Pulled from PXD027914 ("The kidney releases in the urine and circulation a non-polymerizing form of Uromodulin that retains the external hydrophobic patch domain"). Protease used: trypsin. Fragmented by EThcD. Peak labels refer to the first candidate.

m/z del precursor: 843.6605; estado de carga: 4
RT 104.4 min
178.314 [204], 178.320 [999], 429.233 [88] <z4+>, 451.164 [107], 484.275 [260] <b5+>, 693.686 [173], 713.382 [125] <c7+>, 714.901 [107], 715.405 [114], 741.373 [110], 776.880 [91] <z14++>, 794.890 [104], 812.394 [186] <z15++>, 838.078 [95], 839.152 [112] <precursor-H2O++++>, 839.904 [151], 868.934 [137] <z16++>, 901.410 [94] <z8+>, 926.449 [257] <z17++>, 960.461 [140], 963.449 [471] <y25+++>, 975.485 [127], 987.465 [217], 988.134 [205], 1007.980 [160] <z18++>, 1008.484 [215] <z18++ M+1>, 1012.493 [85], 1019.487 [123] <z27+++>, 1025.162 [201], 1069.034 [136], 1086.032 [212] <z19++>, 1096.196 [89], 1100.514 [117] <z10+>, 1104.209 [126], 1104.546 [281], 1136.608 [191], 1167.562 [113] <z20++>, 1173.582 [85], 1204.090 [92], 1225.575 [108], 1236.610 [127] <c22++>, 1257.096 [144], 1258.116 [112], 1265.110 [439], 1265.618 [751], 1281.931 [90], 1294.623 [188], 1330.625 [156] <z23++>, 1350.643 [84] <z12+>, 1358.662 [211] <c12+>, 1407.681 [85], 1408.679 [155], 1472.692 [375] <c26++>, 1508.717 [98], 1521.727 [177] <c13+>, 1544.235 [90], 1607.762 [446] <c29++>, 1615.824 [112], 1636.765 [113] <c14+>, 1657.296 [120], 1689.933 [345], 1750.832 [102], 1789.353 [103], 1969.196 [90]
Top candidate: AVELAPDNPDYRYDLATTLHAQDEVEAAQR
Probability correct: 0.99
PTMs: none | Formula: C145H223N41O52 | Calculated monoisotopic mass: 3370.6066 Da | Error: +1.9 ppm | Explained intensity: 38% | Backbone bonds with an ion: 15 of 29 | Measured neutral mass: 3370.613 Da | Residues the ladder does not order: A1-E3, L4-A5, P6-D7, N8-D10, L19-H20, A21-Q22, D23-E26, A27-Q29